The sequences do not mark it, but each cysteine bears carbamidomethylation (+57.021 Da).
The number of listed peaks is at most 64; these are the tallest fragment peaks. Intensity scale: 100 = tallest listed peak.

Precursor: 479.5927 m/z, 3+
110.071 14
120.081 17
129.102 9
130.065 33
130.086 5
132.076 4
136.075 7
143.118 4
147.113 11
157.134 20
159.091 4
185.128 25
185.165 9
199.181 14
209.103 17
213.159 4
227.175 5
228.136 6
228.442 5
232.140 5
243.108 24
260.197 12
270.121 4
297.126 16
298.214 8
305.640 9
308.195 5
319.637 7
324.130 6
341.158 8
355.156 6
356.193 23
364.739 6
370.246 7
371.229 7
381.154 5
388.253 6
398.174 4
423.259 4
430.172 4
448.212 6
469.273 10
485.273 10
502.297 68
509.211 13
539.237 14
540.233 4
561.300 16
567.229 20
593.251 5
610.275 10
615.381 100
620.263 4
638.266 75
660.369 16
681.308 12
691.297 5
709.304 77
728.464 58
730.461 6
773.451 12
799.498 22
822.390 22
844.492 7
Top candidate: AHDGWAALINQLK (99%)
Modifications: none
Theoretical neutral mass: 1435.7572 Da
Mass error: -0.6 ppm
Explained intensity: 78%
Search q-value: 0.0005
Protein match: Leucyl-cystinyl aminopeptidase (Lnpep, P97629)
Specificity: one end was not made by the enzyme
Residues the ladder does not order: A1-H2
Fragment assignments:
- H immonium, 110.071
- y1-H2O, 129.102
- y1-NH3, 130.086
- y1, 147.113
- internal AL-CO, 157.134
- W immonium, 159.091
- internal AL, 185.128
- internal LI-CO, 199.181
- b2, 209.103
- internal LI, 227.175
- internal IN, 228.136
- internal NQ, 243.108
- y2, 260.197
- internal ALI, 298.214
- y5^2, 308.195
- b6^2, 319.637
- b3, 324.130
- b7^2, 355.156
- internal INQ, 356.193
- y6^2, 364.739
- y3-H2O, 370.246
- y3-NH3, 371.229
- b4, 381.154
- y3, 388.253
- internal DGWA, 430.172
- internal LINQ, 469.273
- y4-NH3, 485.273
- y4, 502.297
- a5, 539.237
- b5, 567.229
- a6, 610.275
- y5, 615.381
- b6-H2O, 620.263
- b6, 638.266
- a7, 681.308
- b7-H2O, 691.297
- b7, 709.304
- y6, 728.464
- y7, 799.498
- b8, 822.390

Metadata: Organism(s): Rattus norvegicus. Conditions of this sample: material: decellularized polycaprolactone fiber reinforced biotube. Protease used: trypsin. Mass spectrometer: Orbitrap Fusion. Fragmentation method: HCD.